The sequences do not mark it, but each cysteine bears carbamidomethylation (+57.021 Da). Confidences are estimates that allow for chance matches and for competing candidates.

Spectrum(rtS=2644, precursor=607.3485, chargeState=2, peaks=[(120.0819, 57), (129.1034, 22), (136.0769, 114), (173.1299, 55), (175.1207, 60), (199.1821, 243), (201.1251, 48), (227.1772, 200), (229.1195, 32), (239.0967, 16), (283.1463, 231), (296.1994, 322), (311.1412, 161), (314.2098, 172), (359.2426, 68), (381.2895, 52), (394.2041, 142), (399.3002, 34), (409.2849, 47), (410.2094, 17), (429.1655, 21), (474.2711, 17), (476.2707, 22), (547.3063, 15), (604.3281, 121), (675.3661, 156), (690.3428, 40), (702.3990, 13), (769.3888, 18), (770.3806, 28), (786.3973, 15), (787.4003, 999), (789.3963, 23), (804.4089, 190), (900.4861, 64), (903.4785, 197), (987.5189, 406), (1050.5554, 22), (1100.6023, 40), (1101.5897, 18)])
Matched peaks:
| m/z | ion |
|---|---|
| 173.13 | internal LS-CO |
| 175.12 | y1 |
| 199.18 | a2 |
| 201.13 | internal LS |
| 227.18 | b2 |
| 229.12 | internal DI |
| 296.20 | b3-H2O |
| 314.21 | b3 |
| 359.24 | y3 |
| 394.20 | y7++ |
| 409.28 | b4-H2O |
| 429.17 | internal PSED |
| 474.27 | y4 |
| 690.34 | y6 |
| 769.39 | y7-H2O |
| 770.38 | y7-NH3 |
| 787.40 | y7 |
| 900.49 | y8 |
| 987.52 | y9 |
| 1100.60 | y10 |
Proposed sequence: ILSIPSEDIAR
Confidence in the match: 99%
Precursor mass error: +9.1 ppm
Bond coverage: 8 of 10
Protein match: tRNA (guanine(10)-N(2))-methyltransferase TRMT11 (TRMT11, Q7Z4G4)
Residues: 51-61
Organism: Homo sapiens
Stretches of unproven order: S6-E7, I9-A10

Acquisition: The sample material stems from Homo sapiens. Ion dissociation was performed by HCD.